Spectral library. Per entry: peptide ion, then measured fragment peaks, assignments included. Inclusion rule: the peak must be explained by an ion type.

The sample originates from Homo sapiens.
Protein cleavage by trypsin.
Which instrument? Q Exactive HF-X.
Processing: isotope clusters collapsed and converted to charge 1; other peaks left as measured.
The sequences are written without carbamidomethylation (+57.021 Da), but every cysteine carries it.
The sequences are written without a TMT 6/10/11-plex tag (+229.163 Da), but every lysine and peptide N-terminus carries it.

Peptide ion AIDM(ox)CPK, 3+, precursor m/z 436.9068
- {133.043, 28} <Imm-C(cam)>
- {230.171, 79} <cleaved tag>
- {237.168, 14} <y2^2>
- {273.213, 7} <a1>
- {301.208, 26} <b1>
- {376.277, 64} <y1>
- {386.297, 7} <a2>
- {414.292, 25} <b2>
- {473.330, 93} <y2>
- {529.320, 100} <b3>
- {612.356, 8} <b4-64>
- {676.356, 9} <b4>
How sure: 99%

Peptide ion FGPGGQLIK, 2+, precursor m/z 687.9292
- {101.071, 3} <Imm-Q>
- {120.081, 8} <Imm-F>
- {230.171, 100} <cleaved tag>
- {340.162, 4} <PGGQ internal>
- {349.245, 17} <a1>
- {376.277, 29} <y1>
- {377.240, 22} <b1>
- {406.266, 2} <a2>
- {434.261, 14} <b2>
- {453.247, 2} <PGGQL internal>
- {489.361, 12} <y2>
- {602.445, 7} <y3>
- {745.421, 3} <a6>
- {773.417, 12} <b6>
- {787.527, 3} <y5>
- {858.506, 3} <a7>
- {886.501, 9} <b7>
- {941.602, 8} <y7>
- {998.623, 11} <y8>
- {999.587, 4} <b8>
- {1374.854, 61} <precursor>
How sure: 99%